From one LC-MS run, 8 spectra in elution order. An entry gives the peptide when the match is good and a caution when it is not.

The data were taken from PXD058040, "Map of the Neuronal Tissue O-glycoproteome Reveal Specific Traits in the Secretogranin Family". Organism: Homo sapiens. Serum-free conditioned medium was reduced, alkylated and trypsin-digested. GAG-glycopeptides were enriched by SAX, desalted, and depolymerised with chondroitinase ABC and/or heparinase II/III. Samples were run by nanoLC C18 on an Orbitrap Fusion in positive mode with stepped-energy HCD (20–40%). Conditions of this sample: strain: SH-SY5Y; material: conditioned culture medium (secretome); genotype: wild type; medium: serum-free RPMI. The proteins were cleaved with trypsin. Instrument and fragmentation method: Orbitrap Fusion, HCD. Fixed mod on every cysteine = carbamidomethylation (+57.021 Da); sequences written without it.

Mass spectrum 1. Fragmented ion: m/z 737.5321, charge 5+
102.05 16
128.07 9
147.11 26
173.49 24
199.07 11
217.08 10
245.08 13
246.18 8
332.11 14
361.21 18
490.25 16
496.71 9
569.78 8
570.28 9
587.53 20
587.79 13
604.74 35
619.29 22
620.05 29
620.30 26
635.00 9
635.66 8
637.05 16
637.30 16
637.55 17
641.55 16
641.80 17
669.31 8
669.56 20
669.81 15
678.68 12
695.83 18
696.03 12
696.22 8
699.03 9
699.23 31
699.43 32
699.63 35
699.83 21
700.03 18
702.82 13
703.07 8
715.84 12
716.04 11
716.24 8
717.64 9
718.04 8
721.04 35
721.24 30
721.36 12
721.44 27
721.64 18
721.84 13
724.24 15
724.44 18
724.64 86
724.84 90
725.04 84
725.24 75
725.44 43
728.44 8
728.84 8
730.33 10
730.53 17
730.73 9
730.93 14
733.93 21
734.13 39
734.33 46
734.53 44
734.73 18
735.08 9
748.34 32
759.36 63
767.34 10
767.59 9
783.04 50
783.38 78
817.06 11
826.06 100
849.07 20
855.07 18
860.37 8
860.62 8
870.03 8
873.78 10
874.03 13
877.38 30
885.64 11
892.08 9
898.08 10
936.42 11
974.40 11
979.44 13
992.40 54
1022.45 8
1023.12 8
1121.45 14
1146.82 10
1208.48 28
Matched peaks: no assignments
Putative IDs: unknown

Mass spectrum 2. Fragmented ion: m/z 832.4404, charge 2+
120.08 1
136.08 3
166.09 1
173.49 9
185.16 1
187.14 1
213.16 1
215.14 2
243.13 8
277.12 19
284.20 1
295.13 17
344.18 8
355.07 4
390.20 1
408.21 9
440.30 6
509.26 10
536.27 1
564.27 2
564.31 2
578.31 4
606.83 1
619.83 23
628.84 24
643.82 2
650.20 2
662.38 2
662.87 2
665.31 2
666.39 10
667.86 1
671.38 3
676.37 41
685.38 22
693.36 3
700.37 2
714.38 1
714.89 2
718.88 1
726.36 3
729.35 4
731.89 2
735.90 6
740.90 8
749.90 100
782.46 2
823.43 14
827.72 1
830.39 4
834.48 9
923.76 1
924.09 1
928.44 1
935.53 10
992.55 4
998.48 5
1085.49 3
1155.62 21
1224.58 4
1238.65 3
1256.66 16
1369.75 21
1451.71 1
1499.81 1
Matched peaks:
ion	m/z
y1+	166.09
y2+	295.13
y3+	408.21
y4+	509.26
y6+	729.35
y7+	830.39
y9+	998.48
y11+	1224.58
y13+	1451.71
y13++	726.36
b2+	213.16
b3+	284.20
b4+	440.30
b6+	666.39
b8+	834.48
b9+	935.53
b10+	992.55
b11+	1155.62
b11++	578.31
b12+	1256.66
b12++	628.84
b13+	1369.75
b13++	685.38
b14++	749.90
y2-H2O+	277.12
y3-H2O+	390.20
b12-H2O+	1238.65
b12-H2O++	619.83
b13-H2O++	676.37
b14-H2O++	740.90
a2+	185.16
parent-H2O++	823.43
int TL-CO	187.14
int TL	215.14
int LE	243.13
int TLE	344.18
immonium F	120.08
immonium Y	136.08
Putative IDs: {"LVARPEPATGYTLEF": "99%"}
Matched intensity: 88% | Order not fixed by the main ion series: L1-V2, P5-E6, P7-A8

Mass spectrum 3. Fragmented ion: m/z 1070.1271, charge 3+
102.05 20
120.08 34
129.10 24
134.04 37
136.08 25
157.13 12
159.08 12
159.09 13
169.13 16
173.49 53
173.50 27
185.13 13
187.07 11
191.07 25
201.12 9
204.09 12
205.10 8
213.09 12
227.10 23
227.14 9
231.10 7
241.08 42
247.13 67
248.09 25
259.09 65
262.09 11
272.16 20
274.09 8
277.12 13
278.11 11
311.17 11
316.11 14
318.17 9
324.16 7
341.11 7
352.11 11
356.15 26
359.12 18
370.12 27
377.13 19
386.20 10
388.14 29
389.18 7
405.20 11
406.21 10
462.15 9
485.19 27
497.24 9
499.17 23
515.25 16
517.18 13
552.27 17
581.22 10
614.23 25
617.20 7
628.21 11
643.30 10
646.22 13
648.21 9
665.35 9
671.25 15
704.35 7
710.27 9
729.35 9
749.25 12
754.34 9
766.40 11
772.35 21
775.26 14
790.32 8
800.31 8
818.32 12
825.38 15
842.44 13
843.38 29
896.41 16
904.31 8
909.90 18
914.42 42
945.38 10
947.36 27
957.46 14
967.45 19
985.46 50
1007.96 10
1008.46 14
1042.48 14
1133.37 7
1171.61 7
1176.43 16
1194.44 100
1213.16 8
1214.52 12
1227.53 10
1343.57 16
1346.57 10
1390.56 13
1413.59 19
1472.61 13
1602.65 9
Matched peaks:
ion	m/z
y1+	134.04
y2+	191.07
y3+	248.09
y4+	377.13
y6+	581.22
y7+	710.27
y11+	1194.44
y13+	1390.56
b2+	278.11
b3+	406.21
b6+	729.35
b7+	842.44
b8+	957.46
b10+	1171.61
b15++	909.90
b17++	1007.96
y4-H2O+	359.12
y11-H2O+	1176.43
b3-NH3+	389.18
b14-H2O++	843.38
int EEG	316.11
int PPE	324.16
int PEE	356.15
int EEE-H2O	370.12
int EEE	388.14
int CWD	462.15
int PEEE	485.19
int EEEE	517.18
int PPEID	552.27
int PEEEE	614.23
int PPEIDI	665.35
int PEEEEG	671.25
immonium E	102.05
immonium F	120.08
immonium Y	136.08
immonium W	159.09
b17++ isotope	1008.46
Putative IDs: {"YNKPPEIDITCWDADPVPEEEEGFEGGD": "99%"}
Matched intensity: 41% | Order not fixed by the main ion series: Y1-N2, P4-E6, I9-T10, C11-D15, P16-V17, P18-E21, G23-F24

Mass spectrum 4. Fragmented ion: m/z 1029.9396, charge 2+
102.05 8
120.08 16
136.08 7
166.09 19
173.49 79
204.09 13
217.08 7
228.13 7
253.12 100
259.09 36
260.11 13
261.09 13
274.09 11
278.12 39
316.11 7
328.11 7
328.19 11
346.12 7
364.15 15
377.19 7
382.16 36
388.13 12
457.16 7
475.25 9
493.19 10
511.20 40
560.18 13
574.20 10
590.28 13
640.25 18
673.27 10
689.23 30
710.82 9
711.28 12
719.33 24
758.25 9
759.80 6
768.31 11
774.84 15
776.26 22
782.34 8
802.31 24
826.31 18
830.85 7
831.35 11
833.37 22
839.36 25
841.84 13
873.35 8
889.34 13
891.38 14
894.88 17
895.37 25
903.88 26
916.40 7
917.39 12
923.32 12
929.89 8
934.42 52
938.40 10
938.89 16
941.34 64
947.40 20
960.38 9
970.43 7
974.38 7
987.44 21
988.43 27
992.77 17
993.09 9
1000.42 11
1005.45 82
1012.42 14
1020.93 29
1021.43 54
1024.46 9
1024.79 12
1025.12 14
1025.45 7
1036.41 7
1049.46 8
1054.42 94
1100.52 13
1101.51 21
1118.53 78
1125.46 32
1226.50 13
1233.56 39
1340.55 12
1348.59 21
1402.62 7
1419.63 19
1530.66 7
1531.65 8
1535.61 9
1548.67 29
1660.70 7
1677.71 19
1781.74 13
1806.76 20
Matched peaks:
ion	m/z
y1+	166.09
y2+	253.12
y3+	382.16
y4+	511.20
y5+	640.25
y6+	711.28
y7+	826.31
y8+	941.34
y9+	1054.42
y10+	1125.46
y11+	1226.50
y12+	1340.55
b3+	328.19
b4+	475.25
b5+	590.28
b6+	719.33
b7+	833.37
b8+	934.42
b9+	1005.45
b10+	1118.53
b11+	1233.56
b12+	1348.59
b13+	1419.63
b14+	1548.67
b15+	1677.71
b16+	1806.76
y3-H2O+	364.15
y4-H2O+	493.19
y8-H2O+	923.32
y9-H2O+	1036.41
b8-H2O+	916.40
b8-NH3+	917.39
b9-H2O+	987.44
b9-NH3+	988.43
b10-H2O+	1100.52
b10-NH3+	1101.51
b14-H2O+	1530.66
b14-NH3+	1531.65
parent-H2O++	1020.93
parent-NH3++	1021.43
int ES	217.08
int EE	259.09
int DAE	316.11
int EES-H2O	328.11
int EES	346.12
int EEE	388.13
immonium E	102.05
immonium F	120.08
Putative IDs: {"VIDFDENTALDDAEEESF": "99%"}
Matched intensity: 63% | Order not fixed by the main ion series: V1-D3

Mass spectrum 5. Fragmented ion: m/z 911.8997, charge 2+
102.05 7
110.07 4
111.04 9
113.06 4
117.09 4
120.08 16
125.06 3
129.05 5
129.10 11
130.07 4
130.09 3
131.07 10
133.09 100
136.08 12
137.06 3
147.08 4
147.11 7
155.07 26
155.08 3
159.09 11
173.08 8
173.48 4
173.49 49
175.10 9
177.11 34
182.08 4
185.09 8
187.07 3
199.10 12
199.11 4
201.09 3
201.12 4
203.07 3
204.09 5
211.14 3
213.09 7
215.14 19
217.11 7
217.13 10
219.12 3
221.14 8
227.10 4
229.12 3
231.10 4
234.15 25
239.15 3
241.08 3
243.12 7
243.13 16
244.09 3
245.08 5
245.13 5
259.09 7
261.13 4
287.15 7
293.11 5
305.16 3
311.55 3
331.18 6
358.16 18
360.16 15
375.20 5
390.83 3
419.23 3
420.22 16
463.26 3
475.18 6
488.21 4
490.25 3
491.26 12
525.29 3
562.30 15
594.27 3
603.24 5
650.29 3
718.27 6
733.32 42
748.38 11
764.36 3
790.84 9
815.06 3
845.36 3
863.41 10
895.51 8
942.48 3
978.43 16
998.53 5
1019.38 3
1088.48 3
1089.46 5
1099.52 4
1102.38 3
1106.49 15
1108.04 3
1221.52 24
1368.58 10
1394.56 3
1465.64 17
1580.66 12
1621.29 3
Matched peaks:
ion	m/z
y1+	147.11
y2+	234.15
y3+	420.22
y4+	491.26
y5+	562.30
y6+	748.38
y7+	863.41
y8+	978.43
y9+	1106.49
y10+	1221.52
y11+	1368.58
y12+	1465.64
y12++	733.32
y13+	1580.66
y13++	790.84
b2+	243.13
b3+	358.16
b7+	845.36
y1-H2O+	129.10
y1-NH3+	130.09
y9-H2O+	1088.48
y9-NH3+	1089.46
a2+	215.14
int DPF	360.16
int DPFD	475.18
int PFDQ	488.21
int PFDQD	603.24
int PFDQDD	718.27
immonium E	102.05
immonium F	120.08
immonium W	159.09
Putative IDs: {"IEDPFDQDDWAAWSK": "99%"}
Matched intensity: 43% | Order not fixed by the main ion series: I1-E2

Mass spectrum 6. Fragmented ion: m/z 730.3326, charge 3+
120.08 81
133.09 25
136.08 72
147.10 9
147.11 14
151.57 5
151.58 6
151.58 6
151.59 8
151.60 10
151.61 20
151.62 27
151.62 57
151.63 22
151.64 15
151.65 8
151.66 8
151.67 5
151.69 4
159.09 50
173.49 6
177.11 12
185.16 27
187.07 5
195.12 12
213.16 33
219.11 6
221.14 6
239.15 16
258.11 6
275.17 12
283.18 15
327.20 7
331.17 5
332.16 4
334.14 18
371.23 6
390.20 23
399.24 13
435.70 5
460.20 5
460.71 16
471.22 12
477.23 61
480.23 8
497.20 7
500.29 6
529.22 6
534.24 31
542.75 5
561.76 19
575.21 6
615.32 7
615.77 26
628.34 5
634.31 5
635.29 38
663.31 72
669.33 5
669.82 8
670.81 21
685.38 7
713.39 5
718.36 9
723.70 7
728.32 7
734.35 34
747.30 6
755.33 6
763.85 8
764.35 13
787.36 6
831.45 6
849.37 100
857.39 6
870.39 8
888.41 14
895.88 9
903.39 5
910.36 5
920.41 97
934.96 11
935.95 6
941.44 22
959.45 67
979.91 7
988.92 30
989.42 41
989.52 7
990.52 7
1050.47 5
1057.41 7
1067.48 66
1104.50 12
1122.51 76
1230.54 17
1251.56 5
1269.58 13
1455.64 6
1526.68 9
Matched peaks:
ion	m/z
y1+	147.11
y2+	275.17
y3+	390.20
y4+	477.23
y5+	663.31
y5++	332.16
y6+	734.35
y7+	849.37
y8+	920.41
y8++	460.71
y9+	1067.48
y9++	534.24
y10+	1230.54
y10++	615.77
y16++	895.88
y17++	988.92
b2+	213.16
b3+	399.24
b4+	500.29
b5+	615.32
b7+	787.36
b8+	888.41
b9+	959.45
b10+	1122.51
b11+	1269.58
b13+	1455.64
b14+	1526.68
y4-NH3+	460.20
y8-NH3+	903.39
y17-H2O++	979.91
b8-H2O+	870.39
b9-H2O+	941.44
b10-H2O+	1104.50
b11-H2O+	1251.56
a2+	185.16
int AD	187.07
int FA	219.11
int ADA	258.11
int FAD	334.14
int YFAD	497.20
immonium F	120.08
immonium Y	136.08
immonium W	159.09
y17++ isotope	989.42
Putative IDs: {"VLWTDGDTAYFADAWSDQK": "99%"}
Matched intensity: 68% | Order not fixed by the main ion series: V1-L2, G6-D7

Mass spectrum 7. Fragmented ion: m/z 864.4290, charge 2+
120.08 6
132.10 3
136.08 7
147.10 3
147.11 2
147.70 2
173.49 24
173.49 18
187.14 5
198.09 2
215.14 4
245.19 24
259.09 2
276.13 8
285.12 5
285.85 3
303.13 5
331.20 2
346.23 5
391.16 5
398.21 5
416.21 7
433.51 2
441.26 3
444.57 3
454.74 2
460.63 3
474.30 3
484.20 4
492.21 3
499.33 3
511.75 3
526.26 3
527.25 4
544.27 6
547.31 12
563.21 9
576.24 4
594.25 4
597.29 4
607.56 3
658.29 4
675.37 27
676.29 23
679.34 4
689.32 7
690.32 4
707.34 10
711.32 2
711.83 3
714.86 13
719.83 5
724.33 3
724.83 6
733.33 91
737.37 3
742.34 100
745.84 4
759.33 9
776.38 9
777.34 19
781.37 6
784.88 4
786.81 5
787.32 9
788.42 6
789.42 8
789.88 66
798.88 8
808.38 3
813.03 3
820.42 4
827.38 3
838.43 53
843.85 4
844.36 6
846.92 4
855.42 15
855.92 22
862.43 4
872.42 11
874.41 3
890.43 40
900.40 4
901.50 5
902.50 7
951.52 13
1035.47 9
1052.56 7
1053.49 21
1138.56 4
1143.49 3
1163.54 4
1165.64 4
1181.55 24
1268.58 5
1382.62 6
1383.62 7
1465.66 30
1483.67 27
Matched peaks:
ion	m/z
y1+	132.10
y2+	245.19
y3+	346.23
y5+	547.31
y6+	675.37
y7+	838.43
y8+	951.52
y9+	1052.56
y10+	1165.64
b2+	276.13
b3+	391.16
b5+	563.21
b6+	676.29
b7+	777.34
b8+	890.43
b9+	1053.49
b10+	1181.55
b11+	1268.58
b12+	1382.62
b13+	1483.67
y7-H2O+	820.42
b6-H2O+	658.29
b7-H2O+	759.33
b8-H2O+	872.42
b9-H2O+	1035.47
b10-H2O+	1163.54
b13-H2O+	1465.66
a8+	862.43
parent-H2O++	855.42
parent-NH3++	855.92
int LT-CO	187.14
int LT	215.14
int SNT-H2O	285.12
int SNT	303.13
int SNTI	416.21
immonium F	120.08
immonium Y	136.08
b12+ isotope	1383.62
Putative IDs: {"FQDGDLTLYQSNTIL": "99%"}
Matched intensity: 48% | Order not fixed by the main ion series: F1-Q2, G4-D5

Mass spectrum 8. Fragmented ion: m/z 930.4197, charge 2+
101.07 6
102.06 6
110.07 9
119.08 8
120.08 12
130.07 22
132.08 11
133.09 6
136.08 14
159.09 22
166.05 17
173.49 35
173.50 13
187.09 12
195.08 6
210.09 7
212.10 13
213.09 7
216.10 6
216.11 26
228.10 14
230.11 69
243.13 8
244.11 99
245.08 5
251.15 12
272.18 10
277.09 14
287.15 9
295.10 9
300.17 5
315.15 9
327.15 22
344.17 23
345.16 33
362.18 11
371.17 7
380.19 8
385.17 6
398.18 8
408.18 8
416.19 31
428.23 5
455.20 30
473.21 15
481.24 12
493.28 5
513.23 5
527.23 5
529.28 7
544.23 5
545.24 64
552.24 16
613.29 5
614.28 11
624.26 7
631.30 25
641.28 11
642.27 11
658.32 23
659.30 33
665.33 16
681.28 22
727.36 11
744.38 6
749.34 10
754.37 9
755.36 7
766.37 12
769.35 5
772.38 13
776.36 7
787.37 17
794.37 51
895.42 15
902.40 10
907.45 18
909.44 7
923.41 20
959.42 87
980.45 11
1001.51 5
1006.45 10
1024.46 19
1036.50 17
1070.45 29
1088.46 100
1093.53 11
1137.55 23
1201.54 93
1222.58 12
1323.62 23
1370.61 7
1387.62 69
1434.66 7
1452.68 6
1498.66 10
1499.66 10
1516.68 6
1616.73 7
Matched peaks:
ion	m/z
y1+	166.05
y2+	295.10
y3+	408.18
y4+	545.24
y5+	658.32
y6+	787.37
y8+	959.42
y9+	1088.46
y10+	1201.54
y11+	1387.62
y13+	1616.73
b2+	244.11
b3+	345.16
b4+	473.21
b5+	659.30
b6+	772.38
y2-H2O+	277.09
y4-CH4SO+	481.24
y4-H2O+	527.23
y6-H2O+	769.35
y8-CH4SO+	895.42
y9-CH4SO+	1024.46
y9-H2O+	1070.45
y10-CH4SO+	1137.55
y11-CH4SO+	1323.62
y12-NH3+	1498.66
y12-H2O++	749.34
b3-H2O+	327.15
b4-H2O+	455.20
b5-H2O+	641.28
b5-NH3+	642.27
b6-H2O+	754.37
b6-NH3+	755.36
b12-H2O+	1434.66
a2+	216.11
a5+	631.30
a6+	744.38
int TQ-H2O	212.10
int TQ	230.11
int IE	243.13
int DE	245.08
int LH	251.15
int WI-CO	272.18
int QW-CO	287.15
int WI	300.17
int QW	315.15
int ELH-H2O	362.18
int ELH	380.19
int WTQ-H2O	398.18
int WTQ	416.19
int QWI	428.23
int ELHL	493.28
int TQWI	529.28
immonium Q	101.07
immonium E	102.06
immonium H	110.07
immonium W	159.09
y12-NH3+ isotope	1499.66
Putative IDs: {"GWTQWIEGDELHLEM[+15.9949]": "99%"}
Matched intensity: 71% | Order not fixed by the main ion series: G1-W2, G8-D9